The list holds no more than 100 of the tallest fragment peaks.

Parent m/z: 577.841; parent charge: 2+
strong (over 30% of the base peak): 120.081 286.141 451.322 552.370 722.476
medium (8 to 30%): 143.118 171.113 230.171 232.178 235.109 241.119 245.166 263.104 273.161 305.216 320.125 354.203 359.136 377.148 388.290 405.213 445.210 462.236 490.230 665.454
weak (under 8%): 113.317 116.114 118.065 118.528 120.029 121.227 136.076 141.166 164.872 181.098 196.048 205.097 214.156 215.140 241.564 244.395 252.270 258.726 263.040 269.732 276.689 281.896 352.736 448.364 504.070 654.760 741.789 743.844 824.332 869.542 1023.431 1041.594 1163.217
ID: IGDFGLTK(tmtpro) (confidence 99%)
PTMs: a TMTpro tag on K8; Elemental formula: C47[13C]7H88N10[15N]2O15; Share of listed intensity explained: 69%; Stretches of unproven order: none
Fragment ions: [(120.08, "immonium F"), (143.12, "a2"), (171.11, "b2"), (205.10, "internal FG"), (215.14, "internal LT"), (235.11, "internal DF-CO"), (263.10, "internal DF"), (286.14, "b3"), (305.22, "cleaved tag"), (320.13, "internal GDF"), (352.74, "y4-H2O 2+"), (377.15, "internal GDFG"), (451.32, "y1"), (462.24, "a5"), (490.23, "b5"), (552.37, "y2"), (665.45, "y3"), (722.48, "y4"), (869.54, "y5"), (1041.59, "y7")]

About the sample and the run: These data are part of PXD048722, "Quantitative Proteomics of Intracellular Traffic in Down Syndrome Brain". Species sampled: Mus musculus. Recorded for this sample: strain: Ts65Dn x B6C3F1 offspring; material: cerebral cortex synaptic fraction; extract: Triton-insoluble synaptic fraction. Digestion of the proteins employed trypsin. These spectra were measured on Orbitrap Fusion.